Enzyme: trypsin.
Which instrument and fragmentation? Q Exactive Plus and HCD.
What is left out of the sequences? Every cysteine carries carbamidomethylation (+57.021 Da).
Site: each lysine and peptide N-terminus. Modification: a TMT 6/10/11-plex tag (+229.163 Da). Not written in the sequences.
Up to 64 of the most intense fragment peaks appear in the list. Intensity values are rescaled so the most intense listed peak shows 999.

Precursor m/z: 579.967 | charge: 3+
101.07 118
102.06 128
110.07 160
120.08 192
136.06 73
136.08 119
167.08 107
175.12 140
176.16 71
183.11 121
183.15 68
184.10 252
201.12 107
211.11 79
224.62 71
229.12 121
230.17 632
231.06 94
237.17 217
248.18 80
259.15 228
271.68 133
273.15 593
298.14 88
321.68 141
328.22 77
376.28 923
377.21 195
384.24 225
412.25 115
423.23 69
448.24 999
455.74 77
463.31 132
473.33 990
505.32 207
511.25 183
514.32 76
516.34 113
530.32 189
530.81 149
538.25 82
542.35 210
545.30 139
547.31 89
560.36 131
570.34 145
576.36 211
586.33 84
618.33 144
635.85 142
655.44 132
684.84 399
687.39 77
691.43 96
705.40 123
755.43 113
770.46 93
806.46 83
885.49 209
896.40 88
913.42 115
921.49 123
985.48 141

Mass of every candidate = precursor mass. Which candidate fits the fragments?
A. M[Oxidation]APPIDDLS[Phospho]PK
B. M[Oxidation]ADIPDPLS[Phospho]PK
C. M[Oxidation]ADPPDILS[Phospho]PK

Answer: A, M[Oxidation]APPIDDLS[Phospho]PK. Matched b and y fragment ions: 8 for A, 6 for B and 6 for C.

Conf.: near certain, 99%
Peaks accounted for: 230.17 whole tag; 237.17 y2²⁺; 271.68 y3-H3PO4²⁺; 328.22 y4-H3PO4²⁺; 376.28 y1; 377.21 b1; 384.24 b2-CH4SO; 423.23 int(PPID); 448.24 b2; 473.33 y2; 538.25 int(PPIDD); 542.35 y3-H3PO4; 545.30 b3; 547.31 parent-H3PO4³⁺; 655.44 y4-H3PO4; 691.43 b5-CH4SO; 755.43 b5; 770.46 y5-H3PO4; 806.46 b6-CH4SO; 885.49 y6-H3PO4; 921.49 b7-CH4SO; 985.48 b7